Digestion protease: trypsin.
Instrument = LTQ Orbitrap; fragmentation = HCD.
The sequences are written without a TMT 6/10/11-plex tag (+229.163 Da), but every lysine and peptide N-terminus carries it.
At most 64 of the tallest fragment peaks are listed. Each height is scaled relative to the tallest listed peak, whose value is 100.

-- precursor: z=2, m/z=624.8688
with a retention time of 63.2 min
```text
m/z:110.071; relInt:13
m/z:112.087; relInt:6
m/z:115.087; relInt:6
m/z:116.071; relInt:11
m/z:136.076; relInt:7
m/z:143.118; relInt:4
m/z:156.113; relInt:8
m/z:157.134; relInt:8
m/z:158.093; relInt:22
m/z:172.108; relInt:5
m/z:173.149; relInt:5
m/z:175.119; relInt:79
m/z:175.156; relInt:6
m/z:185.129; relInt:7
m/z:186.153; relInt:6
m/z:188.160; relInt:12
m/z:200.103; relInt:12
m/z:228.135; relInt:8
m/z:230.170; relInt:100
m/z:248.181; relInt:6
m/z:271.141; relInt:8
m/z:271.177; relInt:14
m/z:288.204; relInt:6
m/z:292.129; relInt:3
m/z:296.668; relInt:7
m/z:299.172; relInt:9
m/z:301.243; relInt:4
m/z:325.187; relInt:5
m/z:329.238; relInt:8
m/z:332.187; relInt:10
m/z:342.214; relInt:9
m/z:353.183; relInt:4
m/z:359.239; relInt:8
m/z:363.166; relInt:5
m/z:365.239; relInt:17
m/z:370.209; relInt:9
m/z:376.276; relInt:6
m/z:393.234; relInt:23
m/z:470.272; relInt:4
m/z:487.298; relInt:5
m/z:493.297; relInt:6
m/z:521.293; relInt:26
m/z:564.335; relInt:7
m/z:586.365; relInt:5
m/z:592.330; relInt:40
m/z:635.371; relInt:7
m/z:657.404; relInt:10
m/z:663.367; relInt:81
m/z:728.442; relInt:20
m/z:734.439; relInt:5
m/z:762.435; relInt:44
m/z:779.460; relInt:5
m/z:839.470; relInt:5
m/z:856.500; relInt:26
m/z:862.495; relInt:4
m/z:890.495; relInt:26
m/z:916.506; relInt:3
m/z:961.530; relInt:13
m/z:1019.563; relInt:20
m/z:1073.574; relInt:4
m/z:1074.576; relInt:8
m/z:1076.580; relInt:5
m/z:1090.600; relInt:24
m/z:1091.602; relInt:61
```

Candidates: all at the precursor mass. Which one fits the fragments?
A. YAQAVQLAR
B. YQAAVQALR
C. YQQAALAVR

B, sequence YQAAVQALR. The b and y ions that match come to 11 for A, 15 for B and 5 for C.

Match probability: 0.99
Peaks accounted for:
imm R-NH3 112.087
imm Y 136.076
internal-AL-CO 157.134
y1-NH3 158.093
internal-QA-CO 172.108
y1 175.119
internal-AL 185.129
internal-QA 200.103
internal-VQ 228.135
tag ion 230.170
internal-QAA 271.141
y2-NH3 271.177
y2 288.204
internal-AVQ 299.172
y3-NH3 342.214
y3 359.239
a1 365.239
internal-QAAV 370.209
b1 393.234
y4-NH3 470.272
y4 487.298
a2 493.297
b2 521.293
a3 564.335
y5 586.365
b3 592.330
a4 635.371
y6 657.404
b4 663.367
y7 728.442
a5 734.439
b5 762.435
y8-NH3 839.470
y8 856.500
a6 862.495
b6 890.495
b7 961.530